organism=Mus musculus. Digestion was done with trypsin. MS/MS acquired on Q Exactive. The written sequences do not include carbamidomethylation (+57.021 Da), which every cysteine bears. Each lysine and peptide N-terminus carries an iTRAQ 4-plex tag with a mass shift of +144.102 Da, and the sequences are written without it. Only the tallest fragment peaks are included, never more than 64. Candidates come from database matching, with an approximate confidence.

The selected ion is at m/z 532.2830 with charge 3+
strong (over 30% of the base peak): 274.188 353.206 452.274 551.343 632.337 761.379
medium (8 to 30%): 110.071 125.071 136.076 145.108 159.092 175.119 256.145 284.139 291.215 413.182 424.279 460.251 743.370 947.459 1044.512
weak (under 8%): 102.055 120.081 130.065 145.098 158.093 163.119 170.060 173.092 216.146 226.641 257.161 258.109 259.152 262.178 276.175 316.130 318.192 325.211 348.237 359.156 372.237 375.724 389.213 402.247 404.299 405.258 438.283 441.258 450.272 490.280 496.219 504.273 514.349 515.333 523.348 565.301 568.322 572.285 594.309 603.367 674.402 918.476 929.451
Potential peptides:
- AHVVPWETAADVR [90%]
Mass error: -7.1 ppm
Intensity explained: 77%
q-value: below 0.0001
From protein: Phosphoethanolamine/phosphocholine phosphatase (Phospho1, Q8R2H9)
Protein positions: 245-257
Species: Mus musculus
Fragment assignments: immonium E at 102.06; immonium H at 110.07; TA-28 internal at 145.10; whole tag at 145.11; y1-17 at 158.09; immonium W at 159.09; TA internal at 173.09; y1 at 175.12; b1 at 216.15; b3(2+) at 226.64; PW-28 internal at 256.15; y2-17 at 257.16; AAD internal at 258.11; y2 at 274.19; b4(2+) at 276.18; PW internal at 284.14; WE internal at 316.13; a2 at 325.21; b2 at 353.21; TAAD internal at 359.16; y3 at 389.21; PWE internal at 413.18; a3 at 424.28; b3 at 452.27; y4 at 460.25; a4 at 523.35; b4 at 551.34; y6 at 632.34; y7-18 at 743.37; y7 at 761.38; y8-18 at 929.45; y8 at 947.46; y9 at 1044.51